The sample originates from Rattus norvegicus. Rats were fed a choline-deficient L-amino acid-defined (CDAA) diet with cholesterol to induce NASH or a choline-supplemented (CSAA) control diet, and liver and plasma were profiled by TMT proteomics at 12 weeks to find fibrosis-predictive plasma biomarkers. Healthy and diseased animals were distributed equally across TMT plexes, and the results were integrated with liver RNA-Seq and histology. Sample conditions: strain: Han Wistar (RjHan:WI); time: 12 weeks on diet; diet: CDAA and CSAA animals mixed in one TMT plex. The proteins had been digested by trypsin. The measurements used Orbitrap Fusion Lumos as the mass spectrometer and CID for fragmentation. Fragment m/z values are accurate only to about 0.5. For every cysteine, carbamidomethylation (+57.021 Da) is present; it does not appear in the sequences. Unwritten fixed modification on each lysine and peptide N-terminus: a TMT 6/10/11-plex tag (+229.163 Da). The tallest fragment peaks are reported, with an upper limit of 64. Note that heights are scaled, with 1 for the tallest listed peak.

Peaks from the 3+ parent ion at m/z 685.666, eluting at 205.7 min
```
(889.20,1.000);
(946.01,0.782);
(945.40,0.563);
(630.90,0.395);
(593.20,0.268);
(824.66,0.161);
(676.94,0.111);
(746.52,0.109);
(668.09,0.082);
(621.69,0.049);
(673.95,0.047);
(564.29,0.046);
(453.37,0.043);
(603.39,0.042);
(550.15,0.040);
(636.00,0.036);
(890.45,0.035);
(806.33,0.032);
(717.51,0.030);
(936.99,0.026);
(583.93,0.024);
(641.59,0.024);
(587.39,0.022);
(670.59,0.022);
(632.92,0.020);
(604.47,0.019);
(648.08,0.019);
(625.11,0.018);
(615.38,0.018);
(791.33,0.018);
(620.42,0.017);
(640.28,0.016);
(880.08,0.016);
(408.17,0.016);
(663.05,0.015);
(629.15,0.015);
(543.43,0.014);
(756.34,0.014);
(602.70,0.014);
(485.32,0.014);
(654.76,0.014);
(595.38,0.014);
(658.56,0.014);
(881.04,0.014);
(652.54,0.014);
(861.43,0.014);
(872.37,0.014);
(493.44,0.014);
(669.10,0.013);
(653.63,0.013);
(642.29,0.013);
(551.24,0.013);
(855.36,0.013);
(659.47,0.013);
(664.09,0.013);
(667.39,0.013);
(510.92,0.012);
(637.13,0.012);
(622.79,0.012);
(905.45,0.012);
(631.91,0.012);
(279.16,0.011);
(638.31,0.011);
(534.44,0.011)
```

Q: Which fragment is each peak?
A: y_4 at 564.29; b_5 at 806.33; b_9++ at 632.92; b_11++ +NL at 746.52; b_12++ +R at 824.66; b_13++ +E at 889.20; b_14++ +L at 945.40; b_4 or y_5 at 676.94

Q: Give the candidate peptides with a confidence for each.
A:
- NFGEEVDDENLRELF (99%)